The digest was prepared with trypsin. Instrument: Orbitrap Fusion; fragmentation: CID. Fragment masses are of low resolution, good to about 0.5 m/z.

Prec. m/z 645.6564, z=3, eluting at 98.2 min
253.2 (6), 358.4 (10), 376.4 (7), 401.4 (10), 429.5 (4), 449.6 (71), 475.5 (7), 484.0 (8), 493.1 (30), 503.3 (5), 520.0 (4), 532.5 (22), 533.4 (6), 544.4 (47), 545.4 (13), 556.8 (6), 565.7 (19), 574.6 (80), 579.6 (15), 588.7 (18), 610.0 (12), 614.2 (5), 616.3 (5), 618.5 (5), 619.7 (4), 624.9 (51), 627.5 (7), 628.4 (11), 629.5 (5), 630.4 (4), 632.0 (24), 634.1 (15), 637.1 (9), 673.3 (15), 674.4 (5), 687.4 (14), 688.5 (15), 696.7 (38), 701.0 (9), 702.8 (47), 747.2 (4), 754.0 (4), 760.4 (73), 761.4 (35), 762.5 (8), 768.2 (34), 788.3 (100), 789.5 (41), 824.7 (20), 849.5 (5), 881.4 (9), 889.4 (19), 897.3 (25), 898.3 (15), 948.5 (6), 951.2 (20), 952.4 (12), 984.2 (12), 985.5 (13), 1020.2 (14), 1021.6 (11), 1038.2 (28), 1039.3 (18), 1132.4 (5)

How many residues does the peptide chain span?
Residues: 14.

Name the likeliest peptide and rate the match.
(+229.16)-QADEDYSHDLMLLR (almost certain)

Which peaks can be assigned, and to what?
* 788.3 = b5
* 574.6 = y9^2
* 760.4 = y6
* 449.6 = y7^2
* 702.8 = b10^2
* 544.4 = b3
* 696.7 = y11^2
* 761.4 = y6 iso1
* 768.2 = b11^2
* 493.1 = y8^2
* 897.3 = y7
* 632.0 = y10^2
* 532.5 = y4
* 951.2 = b6
* 824.7 = b12^2
* 588.7 = b8^2
* 898.3 = y7 iso1
* 673.3 = b4
* 687.4 = y11-H2O^2
* 545.4 = b3 iso1
* 952.4 = b6 iso1
* 628.4 = y5-NH3
* 401.4 = y3 or a2
* 358.4 = b1
* 881.4 = b13^2
* 533.4 = y4 iso1
* 674.4 = b4 iso1
* 629.5 = y5-NH3 iso1
* 754.0 = y12^2
* 520.0 = b7^2

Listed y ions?
y4, y6, y7, y8, y9, y10, y11 and y12.

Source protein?
Kallikrein-1 (KLK1, P06870), residues 112 to 125.